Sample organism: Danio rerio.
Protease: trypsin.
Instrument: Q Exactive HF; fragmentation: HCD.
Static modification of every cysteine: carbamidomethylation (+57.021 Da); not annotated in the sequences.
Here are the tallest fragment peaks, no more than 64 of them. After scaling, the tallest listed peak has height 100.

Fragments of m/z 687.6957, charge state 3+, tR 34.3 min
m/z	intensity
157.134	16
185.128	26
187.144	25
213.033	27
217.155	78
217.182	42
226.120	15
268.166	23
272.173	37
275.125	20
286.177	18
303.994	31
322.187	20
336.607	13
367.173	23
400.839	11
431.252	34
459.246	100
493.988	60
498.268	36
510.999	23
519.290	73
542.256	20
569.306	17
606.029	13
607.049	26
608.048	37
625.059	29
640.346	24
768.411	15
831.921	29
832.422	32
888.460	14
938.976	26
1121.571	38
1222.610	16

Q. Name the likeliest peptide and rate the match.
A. IATITTTHTPQQQAAPEPR
Confidence: 99%

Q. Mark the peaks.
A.
a2 157.134
b2 185.128
b3-H2O 268.166
y2 272.173
b3 286.177
y4 498.268
b10^2 519.290
y5 569.306
y6 640.346
y7 768.411
y15^2 831.921
y15^2 iso1 832.422
y16^2 888.460
y17^2 938.976
y10 1121.571
y11 1222.610

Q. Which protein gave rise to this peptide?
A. Membrane-associated guanylate kinase, WW and PDZ domain-containing protein 1 (magi1b, A0A8M2B284), residues 1096 to 1114.

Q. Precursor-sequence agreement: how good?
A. Theoretical m/z = 687.6956, thus error = +0.1 ppm.

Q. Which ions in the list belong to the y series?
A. y2, y4, y5, y6, y7, y10, y11, y15, y16 and y17.

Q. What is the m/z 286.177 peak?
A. m/z 286.177 = b3; the first 3 residues (IAT), charge 1+.